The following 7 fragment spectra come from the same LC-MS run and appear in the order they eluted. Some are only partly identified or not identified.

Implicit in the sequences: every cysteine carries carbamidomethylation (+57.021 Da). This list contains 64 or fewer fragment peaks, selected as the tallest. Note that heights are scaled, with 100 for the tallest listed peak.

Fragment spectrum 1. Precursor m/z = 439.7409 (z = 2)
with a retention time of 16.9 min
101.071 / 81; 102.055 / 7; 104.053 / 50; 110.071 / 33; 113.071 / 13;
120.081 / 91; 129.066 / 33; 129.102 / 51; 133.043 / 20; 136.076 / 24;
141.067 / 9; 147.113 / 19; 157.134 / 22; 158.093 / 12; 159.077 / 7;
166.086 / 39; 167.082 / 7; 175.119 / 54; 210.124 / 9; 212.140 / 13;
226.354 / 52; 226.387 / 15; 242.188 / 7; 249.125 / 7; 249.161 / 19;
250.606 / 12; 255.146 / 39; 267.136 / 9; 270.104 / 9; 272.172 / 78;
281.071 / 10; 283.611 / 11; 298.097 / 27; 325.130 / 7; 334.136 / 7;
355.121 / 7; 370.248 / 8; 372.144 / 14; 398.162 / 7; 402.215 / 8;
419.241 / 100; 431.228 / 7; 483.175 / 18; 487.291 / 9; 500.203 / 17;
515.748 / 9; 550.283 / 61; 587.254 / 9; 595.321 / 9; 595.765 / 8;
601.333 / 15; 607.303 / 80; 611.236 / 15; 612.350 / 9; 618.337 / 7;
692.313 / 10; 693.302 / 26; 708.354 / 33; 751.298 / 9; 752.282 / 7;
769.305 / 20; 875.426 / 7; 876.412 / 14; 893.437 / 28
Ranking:
1. KIQQNTF 0.25
Marked peaks:
101.071 / 81 = imm(Q); 102.055 / 7 = ?; 104.053 / 50 = ?; 110.071 / 33 = ?; 113.071 / 13 = ?;
120.081 / 91 = imm(F); 129.066 / 33 = ?; 129.102 / 51 = ?; 133.043 / 20 = ?; 136.076 / 24 = ?;
141.067 / 9 = ?; 147.113 / 19 = ?; 157.134 / 22 = ?; 158.093 / 12 = ?; 159.077 / 7 = ?;
166.086 / 39 = y1; 167.082 / 7 = ?; 175.119 / 54 = ?; 210.124 / 9 = ?; 212.140 / 13 = ?;
226.354 / 52 = ?; 226.387 / 15 = ?; 242.188 / 7 = b2; 249.125 / 7 = y2-H2O; 249.161 / 19 = ?;
250.606 / 12 = ?; 255.146 / 39 = ?; 267.136 / 9 = y2; 270.104 / 9 = ?; 272.172 / 78 = ?;
281.071 / 10 = ?; 283.611 / 11 = ?; 298.097 / 27 = ?; 325.130 / 7 = ?; 334.136 / 7 = ?;
355.121 / 7 = ?; 370.248 / 8 = b3; 372.144 / 14 = ?; 398.162 / 7 = ?; 402.215 / 8 = ?;
419.241 / 100 = ?; 431.228 / 7 = precursor-NH3++; 483.175 / 18 = ?; 487.291 / 9 = ?; 500.203 / 17 = ?;
515.748 / 9 = ?; 550.283 / 61 = ?; 587.254 / 9 = ?; 595.321 / 9 = b5-NH3; 595.765 / 8 = ?;
601.333 / 15 = ?; 607.303 / 80 = ?; 611.236 / 15 = ?; 612.350 / 9 = b5; 618.337 / 7 = ?;
692.313 / 10 = ?; 693.302 / 26 = ?; 708.354 / 33 = ?; 751.298 / 9 = ?; 752.282 / 7 = ?;
769.305 / 20 = ?; 875.426 / 7 = ?; 876.412 / 14 = ?; 893.437 / 28 = ?

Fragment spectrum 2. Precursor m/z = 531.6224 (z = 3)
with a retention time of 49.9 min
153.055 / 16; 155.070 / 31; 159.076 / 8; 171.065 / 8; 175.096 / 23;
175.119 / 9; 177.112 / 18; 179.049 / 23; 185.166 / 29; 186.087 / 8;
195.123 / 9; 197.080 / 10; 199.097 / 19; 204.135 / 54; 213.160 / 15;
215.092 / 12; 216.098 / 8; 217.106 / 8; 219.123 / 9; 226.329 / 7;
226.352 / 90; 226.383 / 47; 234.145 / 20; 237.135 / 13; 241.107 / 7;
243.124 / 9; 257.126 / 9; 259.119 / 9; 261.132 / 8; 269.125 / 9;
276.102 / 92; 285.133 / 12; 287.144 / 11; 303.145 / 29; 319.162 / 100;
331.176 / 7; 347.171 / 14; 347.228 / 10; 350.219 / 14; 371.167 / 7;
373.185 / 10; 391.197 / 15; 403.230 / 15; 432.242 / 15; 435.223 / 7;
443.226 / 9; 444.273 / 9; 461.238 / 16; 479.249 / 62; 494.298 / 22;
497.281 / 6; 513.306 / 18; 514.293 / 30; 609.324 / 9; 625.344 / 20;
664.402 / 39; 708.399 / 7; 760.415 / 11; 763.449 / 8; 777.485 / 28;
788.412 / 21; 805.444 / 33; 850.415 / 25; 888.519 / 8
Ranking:
1. DFLRAANPVDFLSK 0.80
Marked peaks:
153.055 / 16 = ?; 155.070 / 31 = ?; 159.076 / 8 = ?; 171.065 / 8 = ?; 175.096 / 23 = ?;
175.119 / 9 = ?; 177.112 / 18 = ?; 179.049 / 23 = ?; 185.166 / 29 = ?; 186.087 / 8 = ?;
195.123 / 9 = ?; 197.080 / 10 = ?; 199.097 / 19 = ?; 204.135 / 54 = ?; 213.160 / 15 = ?;
215.092 / 12 = ?; 216.098 / 8 = ?; 217.106 / 8 = ?; 219.123 / 9 = ?; 226.329 / 7 = ?;
226.352 / 90 = ?; 226.383 / 47 = ?; 234.145 / 20 = y2; 237.135 / 13 = ?; 241.107 / 7 = ?;
243.124 / 9 = ?; 257.126 / 9 = ?; 259.119 / 9 = ?; 261.132 / 8 = ?; 269.125 / 9 = ?;
276.102 / 92 = ?; 285.133 / 12 = ?; 287.144 / 11 = ?; 303.145 / 29 = ?; 319.162 / 100 = ?;
331.176 / 7 = ?; 347.171 / 14 = ?; 347.228 / 10 = y3; 350.219 / 14 = ?; 371.167 / 7 = ?;
373.185 / 10 = ?; 391.197 / 15 = ?; 403.230 / 15 = y7++; 432.242 / 15 = ?; 435.223 / 7 = ?;
443.226 / 9 = b8++; 444.273 / 9 = ?; 461.238 / 16 = ?; 479.249 / 62 = ?; 494.298 / 22 = y4;
497.281 / 6 = ?; 513.306 / 18 = ?; 514.293 / 30 = ?; 609.324 / 9 = y5; 625.344 / 20 = ?;
664.402 / 39 = ?; 708.399 / 7 = y6; 760.415 / 11 = a7; 763.449 / 8 = ?; 777.485 / 28 = ?;
788.412 / 21 = b7; 805.444 / 33 = y7; 850.415 / 25 = ?; 888.519 / 8 = ?

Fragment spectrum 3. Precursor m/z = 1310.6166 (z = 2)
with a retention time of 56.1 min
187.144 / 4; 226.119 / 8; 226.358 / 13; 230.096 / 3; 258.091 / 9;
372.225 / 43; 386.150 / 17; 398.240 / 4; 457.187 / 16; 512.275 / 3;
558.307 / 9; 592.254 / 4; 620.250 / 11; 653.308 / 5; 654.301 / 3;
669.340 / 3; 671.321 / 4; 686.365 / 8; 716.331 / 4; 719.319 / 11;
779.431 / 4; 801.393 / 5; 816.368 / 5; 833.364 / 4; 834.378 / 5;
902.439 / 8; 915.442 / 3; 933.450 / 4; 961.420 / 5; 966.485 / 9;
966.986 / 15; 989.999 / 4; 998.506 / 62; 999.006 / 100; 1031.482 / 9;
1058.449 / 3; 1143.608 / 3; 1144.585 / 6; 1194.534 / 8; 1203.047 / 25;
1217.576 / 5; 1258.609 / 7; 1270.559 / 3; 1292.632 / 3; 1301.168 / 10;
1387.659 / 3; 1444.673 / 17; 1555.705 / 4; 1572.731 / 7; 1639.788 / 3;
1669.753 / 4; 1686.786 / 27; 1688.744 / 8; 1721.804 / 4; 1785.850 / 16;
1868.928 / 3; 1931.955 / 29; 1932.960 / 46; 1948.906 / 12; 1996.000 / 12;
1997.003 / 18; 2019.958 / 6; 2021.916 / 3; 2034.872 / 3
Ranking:
1. TLPCQAYVNQGENLETDQWPQK picked at isotope +1 0.99
Mods: only the fixed ones
Marked peaks:
187.144 / 4 = a2; 226.119 / 8 = ?; 226.358 / 13 = ?; 230.096 / 3 = ?; 258.091 / 9 = ?;
372.225 / 43 = y3; 386.150 / 17 = internal PCQ; 398.240 / 4 = ?; 457.187 / 16 = internal PCQA; 512.275 / 3 = ?;
558.307 / 9 = y4; 592.254 / 4 = ?; 620.250 / 11 = internal PCQAY; 653.308 / 5 = b6-H2O; 654.301 / 3 = b6-NH3;
669.340 / 3 = y5-NH3; 671.321 / 4 = b6; 686.365 / 8 = y5; 716.331 / 4 = ?; 719.319 / 11 = internal PCQAYV;
779.431 / 4 = ?; 801.393 / 5 = y6; 816.368 / 5 = b7-H2O; 833.364 / 4 = ?; 834.378 / 5 = b7;
902.439 / 8 = y7; 915.442 / 3 = b8-H2O; 933.450 / 4 = b8; 961.420 / 5 = ?; 966.485 / 9 = ?;
966.986 / 15 = ?; 989.999 / 4 = ?; 998.506 / 62 = ?; 999.006 / 100 = ?; 1031.482 / 9 = y8;
1058.449 / 3 = ?; 1143.608 / 3 = ?; 1144.585 / 6 = ?; 1194.534 / 8 = y20-NH3++; 1203.047 / 25 = y20++;
1217.576 / 5 = ?; 1258.609 / 7 = y10; 1270.559 / 3 = ?; 1292.632 / 3 = ?; 1301.168 / 10 = ?;
1387.659 / 3 = y11; 1444.673 / 17 = y12; 1555.705 / 4 = y13-NH3; 1572.731 / 7 = y13; 1639.788 / 3 = ?;
1669.753 / 4 = y14-NH3; 1686.786 / 27 = y14; 1688.744 / 8 = ?; 1721.804 / 4 = ?; 1785.850 / 16 = y15;
1868.928 / 3 = ?; 1931.955 / 29 = ?; 1932.960 / 46 = ?; 1948.906 / 12 = y16; 1996.000 / 12 = ?;
1997.003 / 18 = ?; 2019.958 / 6 = y17; 2021.916 / 3 = ?; 2034.872 / 3 = ?

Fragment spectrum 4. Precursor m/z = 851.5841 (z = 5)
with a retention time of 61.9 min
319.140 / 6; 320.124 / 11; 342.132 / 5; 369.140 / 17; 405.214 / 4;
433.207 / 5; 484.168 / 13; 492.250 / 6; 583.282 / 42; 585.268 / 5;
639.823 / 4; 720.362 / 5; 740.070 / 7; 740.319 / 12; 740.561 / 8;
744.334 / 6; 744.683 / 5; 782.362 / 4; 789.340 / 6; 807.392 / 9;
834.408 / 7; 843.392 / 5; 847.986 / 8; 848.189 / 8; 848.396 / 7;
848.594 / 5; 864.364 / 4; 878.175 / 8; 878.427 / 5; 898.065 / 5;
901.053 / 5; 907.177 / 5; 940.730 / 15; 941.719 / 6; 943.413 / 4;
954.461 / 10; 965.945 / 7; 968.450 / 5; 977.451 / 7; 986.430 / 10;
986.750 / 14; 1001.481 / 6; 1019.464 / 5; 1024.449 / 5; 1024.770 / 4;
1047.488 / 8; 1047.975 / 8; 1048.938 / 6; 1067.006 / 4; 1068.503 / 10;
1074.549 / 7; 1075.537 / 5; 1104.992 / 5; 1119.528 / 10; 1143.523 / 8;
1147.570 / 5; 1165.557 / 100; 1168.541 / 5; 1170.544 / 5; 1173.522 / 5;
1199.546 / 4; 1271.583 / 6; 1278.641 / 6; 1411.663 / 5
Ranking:
1. QEQDEDGTEEDNSRVEPVGHADTGLEHIPNFSLDDMVK picked at isotope +1 0.55
Marked peaks:
319.140 / 6 = ?; 320.124 / 11 = ?; 342.132 / 5 = ?; 369.140 / 17 = b3-NH3; 405.214 / 4 = ?;
433.207 / 5 = ?; 484.168 / 13 = b4-NH3; 492.250 / 6 = y4; 583.282 / 42 = y10++; 585.268 / 5 = ?;
639.823 / 4 = y11++; 720.362 / 5 = y6; 740.070 / 7 = ?; 740.319 / 12 = ?; 740.561 / 8 = ?;
744.334 / 6 = ?; 744.683 / 5 = ?; 782.362 / 4 = ?; 789.340 / 6 = ?; 807.392 / 9 = y7;
834.408 / 7 = ?; 843.392 / 5 = ?; 847.986 / 8 = precursor-NH3^5; 848.189 / 8 = precursor-NH3^5 isotope; 848.396 / 7 = precursor-NH3^5 2nd isotope;
848.594 / 5 = precursor-NH3^5 3rd isotope; 864.364 / 4 = ?; 878.175 / 8 = ?; 878.427 / 5 = ?; 898.065 / 5 = ?;
901.053 / 5 = ?; 907.177 / 5 = ?; 940.730 / 15 = ?; 941.719 / 6 = ?; 943.413 / 4 = ?;
954.461 / 10 = y8; 965.945 / 7 = ?; 968.450 / 5 = ?; 977.451 / 7 = ?; 986.430 / 10 = ?;
986.750 / 14 = ?; 1001.481 / 6 = y18++; 1019.464 / 5 = ?; 1024.449 / 5 = ?; 1024.770 / 4 = ?;
1047.488 / 8 = ?; 1047.975 / 8 = ?; 1048.938 / 6 = b19-H2O++; 1067.006 / 4 = ?; 1068.503 / 10 = y9;
1074.549 / 7 = ?; 1075.537 / 5 = ?; 1104.992 / 5 = ?; 1119.528 / 10 = ?; 1143.523 / 8 = ?;
1147.570 / 5 = ?; 1165.557 / 100 = y10; 1168.541 / 5 = ?; 1170.544 / 5 = ?; 1173.522 / 5 = ?;
1199.546 / 4 = ?; 1271.583 / 6 = ?; 1278.641 / 6 = y11; 1411.663 / 5 = ?

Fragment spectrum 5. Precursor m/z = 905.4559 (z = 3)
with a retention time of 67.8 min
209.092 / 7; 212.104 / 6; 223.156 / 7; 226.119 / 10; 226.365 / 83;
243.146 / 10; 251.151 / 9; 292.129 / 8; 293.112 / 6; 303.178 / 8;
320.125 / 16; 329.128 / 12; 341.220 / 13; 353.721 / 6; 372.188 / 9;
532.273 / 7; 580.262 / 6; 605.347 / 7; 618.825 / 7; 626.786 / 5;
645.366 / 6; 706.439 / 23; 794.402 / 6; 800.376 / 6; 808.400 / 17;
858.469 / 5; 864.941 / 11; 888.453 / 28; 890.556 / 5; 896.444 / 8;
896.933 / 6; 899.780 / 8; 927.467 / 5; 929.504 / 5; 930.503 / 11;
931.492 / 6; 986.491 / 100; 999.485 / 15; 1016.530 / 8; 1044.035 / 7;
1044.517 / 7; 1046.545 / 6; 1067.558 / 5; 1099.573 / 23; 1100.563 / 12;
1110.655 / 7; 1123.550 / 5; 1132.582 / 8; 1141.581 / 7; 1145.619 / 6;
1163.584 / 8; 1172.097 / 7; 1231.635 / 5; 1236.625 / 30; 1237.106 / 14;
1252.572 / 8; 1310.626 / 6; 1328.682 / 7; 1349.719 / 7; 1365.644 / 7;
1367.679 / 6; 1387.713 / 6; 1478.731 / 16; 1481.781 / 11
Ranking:
1. NKEQQNAFYEILHLPNLTEEQR 0.90
Mods: none | Cleavage: one end was not made by the enzyme
Marked peaks:
209.092 / 7 = ?; 212.104 / 6 = ?; 223.156 / 7 = ?; 226.119 / 10 = b2-NH3; 226.365 / 83 = ?;
243.146 / 10 = b2; 251.151 / 9 = ?; 292.129 / 8 = ?; 293.112 / 6 = ?; 303.178 / 8 = y2;
320.125 / 16 = ?; 329.128 / 12 = ?; 341.220 / 13 = ?; 353.721 / 6 = ?; 372.188 / 9 = b3;
532.273 / 7 = ?; 580.262 / 6 = ?; 605.347 / 7 = ?; 618.825 / 7 = y10++; 626.786 / 5 = b10++;
645.366 / 6 = ?; 706.439 / 23 = ?; 794.402 / 6 = ?; 800.376 / 6 = ?; 808.400 / 17 = b13++;
858.469 / 5 = ?; 864.941 / 11 = b14++; 888.453 / 28 = ?; 890.556 / 5 = ?; 896.444 / 8 = ?;
896.933 / 6 = ?; 899.780 / 8 = precursor-NH3+++; 927.467 / 5 = ?; 929.504 / 5 = ?; 930.503 / 11 = ?;
931.492 / 6 = ?; 986.491 / 100 = y8; 999.485 / 15 = ?; 1016.530 / 8 = ?; 1044.035 / 7 = y17++;
1044.517 / 7 = ?; 1046.545 / 6 = ?; 1067.558 / 5 = ?; 1099.573 / 23 = y9; 1100.563 / 12 = ?;
1110.655 / 7 = ?; 1123.550 / 5 = ?; 1132.582 / 8 = ?; 1141.581 / 7 = ?; 1145.619 / 6 = ?;
1163.584 / 8 = y19-NH3++; 1172.097 / 7 = y19++; 1231.635 / 5 = ?; 1236.625 / 30 = y10; 1237.106 / 14 = ?;
1252.572 / 8 = b10; 1310.626 / 6 = ?; 1328.682 / 7 = ?; 1349.719 / 7 = y11; 1365.644 / 7 = b11;
1367.679 / 6 = ?; 1387.713 / 6 = ?; 1478.731 / 16 = b12; 1481.781 / 11 = ?

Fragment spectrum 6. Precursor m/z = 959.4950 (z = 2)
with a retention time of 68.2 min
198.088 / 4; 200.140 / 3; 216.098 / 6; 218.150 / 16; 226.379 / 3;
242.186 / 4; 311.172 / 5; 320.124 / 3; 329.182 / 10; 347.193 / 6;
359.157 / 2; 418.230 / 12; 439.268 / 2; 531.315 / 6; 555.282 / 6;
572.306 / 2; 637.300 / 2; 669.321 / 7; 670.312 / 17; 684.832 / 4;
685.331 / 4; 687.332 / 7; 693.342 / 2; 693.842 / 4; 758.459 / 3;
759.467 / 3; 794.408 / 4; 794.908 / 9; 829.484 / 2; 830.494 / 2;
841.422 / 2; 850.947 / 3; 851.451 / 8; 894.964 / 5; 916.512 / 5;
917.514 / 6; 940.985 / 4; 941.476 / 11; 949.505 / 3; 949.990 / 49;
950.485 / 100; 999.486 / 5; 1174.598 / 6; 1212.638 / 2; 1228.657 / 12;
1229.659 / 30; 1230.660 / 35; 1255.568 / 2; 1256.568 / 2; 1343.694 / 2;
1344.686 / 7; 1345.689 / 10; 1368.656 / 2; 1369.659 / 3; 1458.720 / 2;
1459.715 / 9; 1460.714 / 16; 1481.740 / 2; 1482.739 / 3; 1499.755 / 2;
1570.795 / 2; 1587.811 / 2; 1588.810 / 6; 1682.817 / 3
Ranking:
1. SQTPAEDTVKSIELAEAK picked at isotope +1 0.70
Marked peaks:
198.088 / 4 = b2-H2O; 200.140 / 3 = y2-H2O; 216.098 / 6 = b2; 218.150 / 16 = y2; 226.379 / 3 = ?;
242.186 / 4 = ?; 311.172 / 5 = ?; 320.124 / 3 = ?; 329.182 / 10 = y3-H2O; 347.193 / 6 = y3;
359.157 / 2 = ?; 418.230 / 12 = y4; 439.268 / 2 = ?; 531.315 / 6 = y5; 555.282 / 6 = ?;
572.306 / 2 = ?; 637.300 / 2 = ?; 669.321 / 7 = ?; 670.312 / 17 = ?; 684.832 / 4 = b13-H2O++;
685.331 / 4 = b13-NH3++; 687.332 / 7 = ?; 693.342 / 2 = ?; 693.842 / 4 = b13++; 758.459 / 3 = ?;
759.467 / 3 = ?; 794.408 / 4 = ?; 794.908 / 9 = ?; 829.484 / 2 = ?; 830.494 / 2 = ?;
841.422 / 2 = b16-H2O++; 850.947 / 3 = ?; 851.451 / 8 = y16++; 894.964 / 5 = ?; 916.512 / 5 = ?;
917.514 / 6 = ?; 940.985 / 4 = ?; 941.476 / 11 = ?; 949.505 / 3 = ?; 949.990 / 49 = precursor-H2O++;
950.485 / 100 = precursor-NH3++; 999.486 / 5 = ?; 1174.598 / 6 = ?; 1212.638 / 2 = ?; 1228.657 / 12 = ?;
1229.659 / 30 = ?; 1230.660 / 35 = ?; 1255.568 / 2 = ?; 1256.568 / 2 = ?; 1343.694 / 2 = ?;
1344.686 / 7 = ?; 1345.689 / 10 = ?; 1368.656 / 2 = b13-H2O; 1369.659 / 3 = b13-NH3; 1458.720 / 2 = ?;
1459.715 / 9 = ?; 1460.714 / 16 = ?; 1481.740 / 2 = b14-H2O; 1482.739 / 3 = b14-NH3; 1499.755 / 2 = b14;
1570.795 / 2 = b15; 1587.811 / 2 = ?; 1588.810 / 6 = ?; 1682.817 / 3 = b16-NH3

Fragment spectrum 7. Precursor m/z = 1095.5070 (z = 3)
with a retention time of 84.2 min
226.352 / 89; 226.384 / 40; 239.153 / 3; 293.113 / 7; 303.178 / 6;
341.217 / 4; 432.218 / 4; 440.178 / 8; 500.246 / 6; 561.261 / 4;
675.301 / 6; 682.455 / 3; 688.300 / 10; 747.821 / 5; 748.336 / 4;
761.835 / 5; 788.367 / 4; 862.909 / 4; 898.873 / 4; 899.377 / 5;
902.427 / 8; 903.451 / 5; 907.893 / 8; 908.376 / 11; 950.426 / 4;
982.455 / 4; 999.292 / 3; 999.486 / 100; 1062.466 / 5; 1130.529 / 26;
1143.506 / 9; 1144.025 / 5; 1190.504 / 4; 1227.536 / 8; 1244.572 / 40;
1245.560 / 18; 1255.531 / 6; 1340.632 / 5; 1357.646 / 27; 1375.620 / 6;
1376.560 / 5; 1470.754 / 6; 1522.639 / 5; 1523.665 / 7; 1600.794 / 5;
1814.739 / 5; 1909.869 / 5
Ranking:
1. ADNNFN(+0.98)KEQQNAFYEILNMPNLNEEQR 0.30
2. ADNN(+0.98)FNKEQQNAFYEILNMPNLNEEQR 0.30
3. ADN(+0.98)NFNKEQQNAFYEILNMPNLNEEQR 0.25
4. ADNNFNKEQ(+0.98)QNAFYEILNMPNLNEEQR 0.05
Marked peaks, taking the likeliest candidate:
226.352 / 89 = ?; 226.384 / 40 = ?; 239.153 / 3 = ?; 293.113 / 7 = internal YE; 303.178 / 6 = y2;
341.217 / 4 = internal ILN; 432.218 / 4 = y3; 440.178 / 8 = internal FYE; 500.246 / 6 = y8++; 561.261 / 4 = y4;
675.301 / 6 = y5; 682.455 / 3 = ?; 688.300 / 10 = b12++; 747.821 / 5 = ?; 748.336 / 4 = ?;
761.835 / 5 = b13++; 788.367 / 4 = ?; 862.909 / 4 = ?; 898.873 / 4 = b15-H2O++; 899.377 / 5 = b15-NH3++;
902.427 / 8 = y7; 903.451 / 5 = ?; 907.893 / 8 = b15++; 908.376 / 11 = ?; 950.426 / 4 = ?;
982.455 / 4 = y8-NH3; 999.292 / 3 = ?; 999.486 / 100 = y8; 1062.466 / 5 = b9; 1130.529 / 26 = y9;
1143.506 / 9 = b19++; 1144.025 / 5 = ?; 1190.504 / 4 = b10; 1227.536 / 8 = y10-NH3; 1244.572 / 40 = y10;
1245.560 / 18 = ?; 1255.531 / 6 = ?; 1340.632 / 5 = y11-NH3; 1357.646 / 27 = y11; 1375.620 / 6 = ?;
1376.560 / 5 = ?; 1470.754 / 6 = y12; 1522.639 / 5 = b13; 1523.665 / 7 = ?; 1600.794 / 5 = ?;
1814.739 / 5 = b15; 1909.869 / 5 = b16-H2O

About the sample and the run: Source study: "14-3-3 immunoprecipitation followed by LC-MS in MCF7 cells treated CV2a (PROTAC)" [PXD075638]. Species of origin: Homo sapiens. Experimental condition: strain: MCF7; material: cells; extract: pan-14-3-3 immunoprecipitation. Cleaved with trypsin. Fragment spectra were generated by HCD and measured on Orbitrap Exploris 480.